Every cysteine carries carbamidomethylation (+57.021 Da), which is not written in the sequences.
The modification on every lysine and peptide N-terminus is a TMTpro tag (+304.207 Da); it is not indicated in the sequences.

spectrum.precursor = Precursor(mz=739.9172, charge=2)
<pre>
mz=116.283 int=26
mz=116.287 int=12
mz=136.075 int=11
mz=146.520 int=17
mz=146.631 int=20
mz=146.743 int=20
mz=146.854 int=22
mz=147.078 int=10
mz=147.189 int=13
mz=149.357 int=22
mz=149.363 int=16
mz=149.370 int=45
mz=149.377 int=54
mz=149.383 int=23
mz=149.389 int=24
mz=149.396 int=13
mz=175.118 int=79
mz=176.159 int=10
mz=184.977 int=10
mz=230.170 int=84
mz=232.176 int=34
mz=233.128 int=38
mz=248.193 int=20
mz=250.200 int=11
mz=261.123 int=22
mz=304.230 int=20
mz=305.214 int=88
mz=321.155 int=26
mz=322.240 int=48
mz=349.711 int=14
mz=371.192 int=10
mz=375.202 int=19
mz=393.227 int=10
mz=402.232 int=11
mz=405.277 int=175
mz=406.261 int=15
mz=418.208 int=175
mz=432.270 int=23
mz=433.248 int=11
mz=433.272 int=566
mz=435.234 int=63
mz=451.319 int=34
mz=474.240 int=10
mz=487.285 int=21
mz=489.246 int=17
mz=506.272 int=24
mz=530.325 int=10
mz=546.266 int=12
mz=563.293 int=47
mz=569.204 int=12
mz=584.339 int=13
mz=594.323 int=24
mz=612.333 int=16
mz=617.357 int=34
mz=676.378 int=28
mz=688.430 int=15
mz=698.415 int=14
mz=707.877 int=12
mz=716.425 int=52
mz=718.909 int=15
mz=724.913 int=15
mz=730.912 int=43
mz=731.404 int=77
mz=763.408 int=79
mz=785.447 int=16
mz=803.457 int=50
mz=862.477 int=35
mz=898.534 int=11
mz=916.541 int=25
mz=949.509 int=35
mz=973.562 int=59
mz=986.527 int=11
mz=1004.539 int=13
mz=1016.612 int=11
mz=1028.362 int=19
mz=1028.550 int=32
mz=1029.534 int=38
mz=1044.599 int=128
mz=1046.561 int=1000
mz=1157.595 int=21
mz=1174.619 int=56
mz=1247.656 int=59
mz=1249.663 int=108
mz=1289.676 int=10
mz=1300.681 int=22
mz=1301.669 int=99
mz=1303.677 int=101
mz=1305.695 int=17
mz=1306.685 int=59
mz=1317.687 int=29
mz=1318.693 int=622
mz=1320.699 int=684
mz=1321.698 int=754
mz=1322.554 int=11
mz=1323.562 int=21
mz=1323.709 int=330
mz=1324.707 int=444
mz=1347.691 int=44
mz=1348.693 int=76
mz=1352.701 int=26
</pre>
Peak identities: 175.118 (y1 +R) | 435.234 (y3 +PY) | 506.272 (y4 +A) | 563.293 (y5 +G) | 676.378 (y6 +L) | 763.408 (y7 +S) | 862.477 (y8 +V) | 949.509 (y9 +S) | 1046.561 (y10 +P) | 433.272 (b1 +Q) | 530.325 (b2 +P) | 617.357 (b3 +S) | 716.425 (b4 +V) | 803.457 (b5 +S) | 916.541 (b6 +L) | 973.562 (b7 +G) | 1044.599 (b8 +A) | 321.155 (y2-NH3) | 418.208 (y3-NH3) | 489.246 (y4-NH3) | 546.266 (y5-NH3) | 1028.550 (y10-H2O) | 1029.534 (y10-NH3) | 698.415 (b4-H2O) | 785.447 (b5-H2O) | 898.534 (b6-H2O) | 405.277 (a1) | 688.430 (a4) | 730.912 (precursor-H2O 2+) | 731.404 (precursor-NH3 2+) | 371.192 (PSVS internal) | 136.075 (immonium Y) | 305.214 (tag ion)
Possible peptides:
- QPSVSLGAPYR (prob. 99%)
Formula: C60[13C]7H108N16[15N]2O19
Calculated mass: 1477.8214 Da
Matched intensity: 40%
Backbone bonds with an ion: 9 of 10
Protein's organism: Homo sapiens
Termini: one end was not made by the enzyme
Residues whose order the peaks leave open: P9-Y10

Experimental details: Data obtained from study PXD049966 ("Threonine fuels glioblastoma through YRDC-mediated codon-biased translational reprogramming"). Sample organism: Homo sapiens. Conditions of this sample: strain: GSC456; material: glioblastoma stem cells; health: glioblastoma; fraction: 04. Proteolysis was carried out with trypsin. Instrument: Orbitrap Fusion Lumos (fragmentation by HCD).